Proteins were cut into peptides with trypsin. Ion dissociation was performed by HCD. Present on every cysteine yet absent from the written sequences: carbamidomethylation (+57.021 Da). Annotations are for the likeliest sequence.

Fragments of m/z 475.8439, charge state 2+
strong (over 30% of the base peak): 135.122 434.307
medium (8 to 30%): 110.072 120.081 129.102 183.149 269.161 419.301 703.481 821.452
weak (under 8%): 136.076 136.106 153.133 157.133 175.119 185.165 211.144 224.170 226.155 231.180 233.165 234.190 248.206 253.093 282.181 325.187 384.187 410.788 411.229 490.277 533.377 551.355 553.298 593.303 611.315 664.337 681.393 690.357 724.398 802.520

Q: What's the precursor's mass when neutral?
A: First m/z − 1.00728, then × 2: 949.673 Da.

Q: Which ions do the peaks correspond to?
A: 135.122 y1-H2O+ | 136.106 y1-NH3+ | 153.133 y1+ | 224.170 y2+ | 231.180 b2-NH3+ | 248.206 b2+ | 282.181 internal PLA | 410.788 y8-NH3++ | 419.301 y8++ | 434.307 y4+ | 533.377 y5+ | 703.481 y7+

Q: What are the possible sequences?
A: LK[+6.0201]GIVPLAK[+6.0201], probability 99%

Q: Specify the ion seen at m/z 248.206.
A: Assignment for m/z 248.206: b2+, i.e. the first 2 residues (LK), charge 1+.

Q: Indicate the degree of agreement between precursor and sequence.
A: The theoretical value, m/z 475.8436, yields a relative error of +0.6 ppm.

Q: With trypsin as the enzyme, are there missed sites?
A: No.

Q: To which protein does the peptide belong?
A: Protein disulfide-isomerase A3 (Pdia3, P27773), residues 74 to 82.